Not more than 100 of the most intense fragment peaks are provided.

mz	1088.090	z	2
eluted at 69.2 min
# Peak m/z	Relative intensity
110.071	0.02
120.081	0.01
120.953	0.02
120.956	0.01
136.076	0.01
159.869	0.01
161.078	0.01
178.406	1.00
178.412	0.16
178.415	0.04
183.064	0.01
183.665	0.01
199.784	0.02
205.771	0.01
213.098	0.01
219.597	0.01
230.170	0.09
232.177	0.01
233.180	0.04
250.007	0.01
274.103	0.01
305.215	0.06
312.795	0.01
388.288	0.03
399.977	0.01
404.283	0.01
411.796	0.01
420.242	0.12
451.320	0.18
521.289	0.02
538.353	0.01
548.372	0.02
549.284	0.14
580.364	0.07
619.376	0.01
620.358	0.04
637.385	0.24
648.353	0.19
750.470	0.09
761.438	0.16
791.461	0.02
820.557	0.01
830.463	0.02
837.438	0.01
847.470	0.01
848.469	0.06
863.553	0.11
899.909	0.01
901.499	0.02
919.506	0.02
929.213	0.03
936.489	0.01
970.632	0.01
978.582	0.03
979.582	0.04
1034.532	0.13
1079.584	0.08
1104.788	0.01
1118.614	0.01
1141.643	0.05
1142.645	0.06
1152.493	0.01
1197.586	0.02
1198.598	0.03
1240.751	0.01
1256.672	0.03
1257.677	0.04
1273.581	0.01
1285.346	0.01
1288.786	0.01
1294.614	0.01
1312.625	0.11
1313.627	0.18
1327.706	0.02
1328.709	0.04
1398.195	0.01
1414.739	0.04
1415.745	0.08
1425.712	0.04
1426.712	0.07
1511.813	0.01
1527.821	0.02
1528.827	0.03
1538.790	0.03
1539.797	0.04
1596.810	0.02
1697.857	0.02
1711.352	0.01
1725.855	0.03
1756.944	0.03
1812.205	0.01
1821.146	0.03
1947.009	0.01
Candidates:
1. (+304.21)-DEVLSADYDLLGEK(+304.21), 99%
Monoisotopic mass: 2174.1604 Da
Cleavages seen: 13 of 13
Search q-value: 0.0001
Protein: Polycomb protein EED (EED, O75530)
Precursor neutral mass: 2174.165 Da
Order taken from the database: none
Ion assignments: 451.320 is y1, 580.364 is y2, 637.385 is y3, 750.470 is y4, 863.553 is y5, 978.582 is y6, 1141.643 is y7, 1256.672 is y8, 1327.706 is y9, 1414.739 is y10, 1527.821 is y11, 420.242 is b1, 549.284 is b2, 648.353 is b3, 761.438 is b4, 848.469 is b5, 919.506 is b6, 1034.532 is b7, 1197.586 is b8, 1312.625 is b9, 1425.712 is b10, 1538.790 is b11, 619.376 is y3-H2O, 830.463 is b5-H2O, 901.499 is b6-H2O, 1294.614 is b9-H2O, 521.289 is a2, 620.358 is a3, 1079.584 is precursor-NH3^2, 274.103 is int(SAD), 136.076 is immonium Y, 305.215 is cleaved tag, 1142.645 is y7 13C, 1257.677 is y8 13C, 1328.709 is y9 13C, 1426.712 is b10 13C, 1539.797 is b11 13C

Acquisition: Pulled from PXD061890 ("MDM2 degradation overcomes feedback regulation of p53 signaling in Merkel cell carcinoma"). In terms of species, the sample is from Homo sapiens. enzyme=trypsin. Run on Orbitrap Fusion Lumos, fragmented with HCD.